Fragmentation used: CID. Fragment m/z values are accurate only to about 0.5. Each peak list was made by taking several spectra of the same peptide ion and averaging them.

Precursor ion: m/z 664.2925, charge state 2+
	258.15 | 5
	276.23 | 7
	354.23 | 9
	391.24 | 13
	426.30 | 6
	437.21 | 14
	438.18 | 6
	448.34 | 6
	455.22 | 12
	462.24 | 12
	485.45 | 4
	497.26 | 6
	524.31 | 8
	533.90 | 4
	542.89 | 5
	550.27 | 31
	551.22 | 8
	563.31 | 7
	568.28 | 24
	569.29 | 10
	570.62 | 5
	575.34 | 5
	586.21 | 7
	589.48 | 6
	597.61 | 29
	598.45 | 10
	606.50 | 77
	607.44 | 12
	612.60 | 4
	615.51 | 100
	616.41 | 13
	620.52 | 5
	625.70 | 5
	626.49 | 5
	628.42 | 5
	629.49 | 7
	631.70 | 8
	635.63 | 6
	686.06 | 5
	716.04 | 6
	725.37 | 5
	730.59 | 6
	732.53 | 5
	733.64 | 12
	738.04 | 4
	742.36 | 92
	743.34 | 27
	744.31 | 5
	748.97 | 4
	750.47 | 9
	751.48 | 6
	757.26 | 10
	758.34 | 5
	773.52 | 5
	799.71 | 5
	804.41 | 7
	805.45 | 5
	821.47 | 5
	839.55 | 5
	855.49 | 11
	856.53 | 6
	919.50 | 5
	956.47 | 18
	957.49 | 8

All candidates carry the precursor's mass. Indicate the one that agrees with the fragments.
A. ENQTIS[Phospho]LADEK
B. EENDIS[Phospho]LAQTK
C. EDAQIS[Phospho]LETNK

A.

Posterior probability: 99%
Ion assignments:
ion	m/z
y2-H2O	258.15
y2	276.23
b3-H2O	354.23
y3	391.24
b4-H2O	455.22
y4	462.24
b5-H2O	568.28
y5	575.34
parent-H3PO4 2+	615.51
y6	742.36
y6 13C	743.34
b8-H3PO4	839.55
y7	855.49
y7 13C	856.53
b8-H2O	919.50
y8	956.47
y8 13C	957.49